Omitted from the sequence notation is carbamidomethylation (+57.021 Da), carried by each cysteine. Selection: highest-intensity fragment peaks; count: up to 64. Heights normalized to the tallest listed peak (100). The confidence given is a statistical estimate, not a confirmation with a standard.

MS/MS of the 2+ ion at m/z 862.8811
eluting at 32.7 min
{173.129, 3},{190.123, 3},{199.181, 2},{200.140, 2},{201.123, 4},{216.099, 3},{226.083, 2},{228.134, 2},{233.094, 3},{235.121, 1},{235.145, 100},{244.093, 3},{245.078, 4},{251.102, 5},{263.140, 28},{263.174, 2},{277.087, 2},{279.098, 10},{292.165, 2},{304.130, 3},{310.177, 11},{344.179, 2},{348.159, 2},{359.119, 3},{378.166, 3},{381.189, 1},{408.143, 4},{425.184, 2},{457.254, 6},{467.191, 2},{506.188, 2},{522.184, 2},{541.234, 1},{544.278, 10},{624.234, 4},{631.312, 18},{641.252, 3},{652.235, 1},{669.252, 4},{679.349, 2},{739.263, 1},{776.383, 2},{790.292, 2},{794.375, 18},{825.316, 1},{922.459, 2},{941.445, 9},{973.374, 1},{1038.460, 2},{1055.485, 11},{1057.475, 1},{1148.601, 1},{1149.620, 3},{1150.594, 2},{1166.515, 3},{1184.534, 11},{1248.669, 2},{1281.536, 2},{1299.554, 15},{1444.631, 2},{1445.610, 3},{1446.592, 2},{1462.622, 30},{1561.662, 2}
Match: YVYDENFYSSFYK (0.99)
PTMs: none; Elemental formula: C84H105N15O25; Precursor mass error: +4.1 ppm; Intensity explained: 80%; Bond coverage: 9 of 12; Precursor neutral mass: 1723.748 Da
Peak assignments: 310.18 is y2, 544.28 is y4, 631.31 is y5, 794.38 is y6, 941.45 is y7, 1055.49 is y8, 1184.53 is y9, 1299.55 is y10, 1462.62 is y11, 263.14 is b2, 541.23 is b4, 292.17 is y2-H2O, 1038.46 is y8-NH3, 1166.52 is y9-H2O, 1281.54 is y10-H2O, 235.15 is a2, 216.10 is int(EN-CO), 226.08 is int(EN-H2O), 233.09 is int(YS-H2O), 244.09 is int(EN), 245.08 is int(DE), 251.10 is int(YS), 279.10 is int(YD), 359.12 is int(DEN), 378.17 is int(VYD), 408.14 is int(YDE), 425.18 is int(NFY), 506.19 is int(DENF), 522.18 is int(YDEN)

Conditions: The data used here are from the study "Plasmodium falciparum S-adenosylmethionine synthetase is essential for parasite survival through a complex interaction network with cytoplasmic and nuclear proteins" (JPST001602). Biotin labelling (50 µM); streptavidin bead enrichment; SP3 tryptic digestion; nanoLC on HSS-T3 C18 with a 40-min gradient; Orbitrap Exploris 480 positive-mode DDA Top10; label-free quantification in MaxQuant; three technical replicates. The sample: organism: Plasmodium falciparum; strain: NF54; extract: streptavidin pull-down of biotinylated proteins; method: nanoLC-MS/MS Orbitrap Exploris 480 DDA positive mode. The protease here was trypsin. The technique used to fragment the peptides was HCD.